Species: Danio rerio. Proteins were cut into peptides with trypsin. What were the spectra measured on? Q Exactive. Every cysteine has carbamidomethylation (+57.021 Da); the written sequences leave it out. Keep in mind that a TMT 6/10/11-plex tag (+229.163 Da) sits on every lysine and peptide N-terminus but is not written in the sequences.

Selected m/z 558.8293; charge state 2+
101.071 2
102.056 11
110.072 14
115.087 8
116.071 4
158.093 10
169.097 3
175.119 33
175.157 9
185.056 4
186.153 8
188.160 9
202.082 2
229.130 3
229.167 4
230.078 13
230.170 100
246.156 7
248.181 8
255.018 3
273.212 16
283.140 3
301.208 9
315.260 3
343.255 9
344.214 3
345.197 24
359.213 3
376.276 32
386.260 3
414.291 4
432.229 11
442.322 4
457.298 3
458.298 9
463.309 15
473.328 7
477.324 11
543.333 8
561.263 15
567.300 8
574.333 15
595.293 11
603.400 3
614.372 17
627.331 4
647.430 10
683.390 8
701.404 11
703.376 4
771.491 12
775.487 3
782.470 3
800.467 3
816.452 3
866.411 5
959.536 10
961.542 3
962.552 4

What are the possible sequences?
AIEASVAAR
Reliability: 99%
Other possibilities: none

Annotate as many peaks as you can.
230.170 -> whole tag; 175.119 -> y1; 614.372 -> b4; 273.212 -> a1; 574.333 -> y6; 701.404 -> b5; 102.056 -> immonium E; 158.093 -> y1-17; 301.208 -> b1; 543.333 -> b3; 683.390 -> b5-18; 246.156 -> y2; 414.291 -> b2; 703.376 -> y7; 816.452 -> y8; 800.467 -> b6; 229.130 -> y2-17

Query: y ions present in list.
y1, y2, y6, y7 and y8.

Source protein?
Delta-1-pyrroline-5-carboxylate dehydrogenase, mitochondrial (aldh4a1, Q7SY23), residues 98 to 106.

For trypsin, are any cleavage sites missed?
Missed sites: 0.

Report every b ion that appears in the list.
b1, b2, b3, b4, b5 and b6.